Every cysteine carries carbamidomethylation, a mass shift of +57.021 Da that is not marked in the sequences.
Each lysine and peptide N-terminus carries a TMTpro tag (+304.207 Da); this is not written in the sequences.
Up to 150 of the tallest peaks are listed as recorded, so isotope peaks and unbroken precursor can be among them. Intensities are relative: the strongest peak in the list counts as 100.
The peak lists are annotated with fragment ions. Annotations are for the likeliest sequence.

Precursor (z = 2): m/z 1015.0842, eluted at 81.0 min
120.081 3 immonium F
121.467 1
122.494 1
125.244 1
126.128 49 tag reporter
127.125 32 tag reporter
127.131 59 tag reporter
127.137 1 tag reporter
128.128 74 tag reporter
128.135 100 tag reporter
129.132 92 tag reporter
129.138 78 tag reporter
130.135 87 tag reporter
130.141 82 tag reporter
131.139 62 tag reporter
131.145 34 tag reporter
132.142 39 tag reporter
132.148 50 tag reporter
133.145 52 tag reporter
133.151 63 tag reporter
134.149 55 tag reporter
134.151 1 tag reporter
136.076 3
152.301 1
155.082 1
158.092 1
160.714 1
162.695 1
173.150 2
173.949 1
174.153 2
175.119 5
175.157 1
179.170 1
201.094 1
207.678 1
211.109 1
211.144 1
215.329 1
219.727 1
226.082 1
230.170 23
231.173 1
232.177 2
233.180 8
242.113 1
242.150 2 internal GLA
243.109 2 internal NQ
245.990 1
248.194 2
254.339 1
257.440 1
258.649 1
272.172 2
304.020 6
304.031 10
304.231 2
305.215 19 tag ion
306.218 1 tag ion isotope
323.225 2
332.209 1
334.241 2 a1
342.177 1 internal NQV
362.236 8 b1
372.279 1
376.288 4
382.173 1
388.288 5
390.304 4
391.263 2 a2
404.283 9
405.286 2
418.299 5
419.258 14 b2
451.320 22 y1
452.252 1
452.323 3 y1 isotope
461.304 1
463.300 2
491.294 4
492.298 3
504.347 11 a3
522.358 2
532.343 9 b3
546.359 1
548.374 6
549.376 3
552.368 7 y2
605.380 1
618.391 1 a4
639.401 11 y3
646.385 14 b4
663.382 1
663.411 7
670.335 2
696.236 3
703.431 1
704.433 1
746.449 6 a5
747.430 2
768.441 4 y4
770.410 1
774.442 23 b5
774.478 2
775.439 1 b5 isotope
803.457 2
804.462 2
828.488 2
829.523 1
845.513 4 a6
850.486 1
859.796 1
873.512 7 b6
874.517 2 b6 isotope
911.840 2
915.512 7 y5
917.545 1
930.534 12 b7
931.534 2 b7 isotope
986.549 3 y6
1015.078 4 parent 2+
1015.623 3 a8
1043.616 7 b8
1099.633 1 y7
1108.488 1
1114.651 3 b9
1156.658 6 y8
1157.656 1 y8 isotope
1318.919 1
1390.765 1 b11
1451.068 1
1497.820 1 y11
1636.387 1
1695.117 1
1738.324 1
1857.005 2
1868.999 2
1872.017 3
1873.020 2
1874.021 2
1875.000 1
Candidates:
#1 GGINQVGLAFESTK | 0.99
Formula: C78[13C]14H151N19[15N]4O27 | Theoretical neutral mass: 2028.1501 Da | Intensity explained: 86% | Measured neutral mass: 2028.154 Da | Stretches of unproven order: none

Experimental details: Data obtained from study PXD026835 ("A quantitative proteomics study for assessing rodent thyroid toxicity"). The biological source of the sample is Rattus norvegicus. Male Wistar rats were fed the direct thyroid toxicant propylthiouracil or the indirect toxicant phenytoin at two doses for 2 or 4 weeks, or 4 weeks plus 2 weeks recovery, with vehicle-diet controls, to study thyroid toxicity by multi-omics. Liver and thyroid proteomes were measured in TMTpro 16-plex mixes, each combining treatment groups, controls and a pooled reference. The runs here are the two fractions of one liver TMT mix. Recorded for this sample: strain: Wistar (RjHan:WI), male; material: liver; fraction: 1. The digestion used trypsin. The peptide ions were fragmented by HCD; the mass spectrometer was Q Exactive HF.